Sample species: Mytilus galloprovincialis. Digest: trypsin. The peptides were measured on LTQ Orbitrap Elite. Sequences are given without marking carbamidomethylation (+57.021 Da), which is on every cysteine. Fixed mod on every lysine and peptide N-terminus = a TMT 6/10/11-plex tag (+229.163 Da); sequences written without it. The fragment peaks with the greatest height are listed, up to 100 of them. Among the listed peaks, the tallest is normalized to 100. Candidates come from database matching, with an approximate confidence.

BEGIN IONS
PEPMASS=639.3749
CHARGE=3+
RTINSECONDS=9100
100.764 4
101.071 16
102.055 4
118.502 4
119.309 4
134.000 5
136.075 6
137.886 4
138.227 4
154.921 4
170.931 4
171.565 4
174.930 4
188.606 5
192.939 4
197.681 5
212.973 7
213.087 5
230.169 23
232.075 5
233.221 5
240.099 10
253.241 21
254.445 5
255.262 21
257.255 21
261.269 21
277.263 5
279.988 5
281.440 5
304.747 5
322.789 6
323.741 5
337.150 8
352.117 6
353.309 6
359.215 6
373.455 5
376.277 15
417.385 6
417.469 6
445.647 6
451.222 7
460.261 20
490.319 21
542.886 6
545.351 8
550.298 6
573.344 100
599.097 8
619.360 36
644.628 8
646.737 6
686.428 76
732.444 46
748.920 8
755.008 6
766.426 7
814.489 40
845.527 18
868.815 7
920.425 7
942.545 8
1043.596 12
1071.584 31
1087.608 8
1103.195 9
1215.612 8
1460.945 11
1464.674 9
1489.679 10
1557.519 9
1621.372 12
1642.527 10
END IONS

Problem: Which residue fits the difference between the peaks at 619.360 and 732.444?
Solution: Here the gap is 113.084, a match for leucine or isoleucine (L/I) with its residue mass of 113.084.

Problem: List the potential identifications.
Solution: ETIIQQEILENK, near certain, 99%

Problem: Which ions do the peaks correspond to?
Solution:
101.071	Q immonium
102.055	E immonium
230.169	cleaved tag
359.215	b1
376.277	y1
460.261	b2
490.319	y2
545.351	a3
573.344	b3
619.360	y3
686.428	b4
732.444	y4
814.489	b5
845.527	y5
942.545	b6
1043.596	a7
1071.584	b7